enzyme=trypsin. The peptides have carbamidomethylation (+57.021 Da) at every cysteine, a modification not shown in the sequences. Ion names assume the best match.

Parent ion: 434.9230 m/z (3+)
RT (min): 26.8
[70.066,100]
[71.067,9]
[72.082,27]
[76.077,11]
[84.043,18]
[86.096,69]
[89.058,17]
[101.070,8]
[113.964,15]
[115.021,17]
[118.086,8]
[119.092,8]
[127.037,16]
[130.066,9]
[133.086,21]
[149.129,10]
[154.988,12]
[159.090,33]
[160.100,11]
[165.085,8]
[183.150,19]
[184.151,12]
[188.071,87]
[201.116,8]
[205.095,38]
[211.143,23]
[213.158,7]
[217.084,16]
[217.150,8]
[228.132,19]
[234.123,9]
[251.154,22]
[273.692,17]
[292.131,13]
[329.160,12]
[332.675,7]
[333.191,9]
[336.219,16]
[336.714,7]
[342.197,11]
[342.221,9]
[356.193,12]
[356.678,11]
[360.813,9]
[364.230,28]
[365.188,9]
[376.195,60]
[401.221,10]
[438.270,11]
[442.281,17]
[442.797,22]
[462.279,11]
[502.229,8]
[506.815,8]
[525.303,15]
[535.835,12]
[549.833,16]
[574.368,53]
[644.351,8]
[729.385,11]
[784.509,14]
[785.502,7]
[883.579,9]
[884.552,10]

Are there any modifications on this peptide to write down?
Nope.

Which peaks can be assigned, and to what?
y1 +W (205.095), y2 +S (292.131), y6 (729.385), b2 +LH (251.154), b3 +L (364.230), b5 +PL (574.368), b6²⁺ +P (336.219), b7 +L (784.509), b8 +V (883.579), b10²⁺ +QS (549.833), y4-NH3 (502.229), int(PLVQ) (438.270), int(PLVQS) (525.303), immonium P (70.066), immonium V (72.082), immonium Q-NH3 (84.043), immonium L/I (86.096), immonium Q (101.070), immonium W (159.090)

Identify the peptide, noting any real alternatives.
LHLPLPLVQSW 99%

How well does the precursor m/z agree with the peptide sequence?
From the calculated m/z, 434.9238, an error of -1.9 ppm follows.

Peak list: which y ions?
y1, y2 and y6.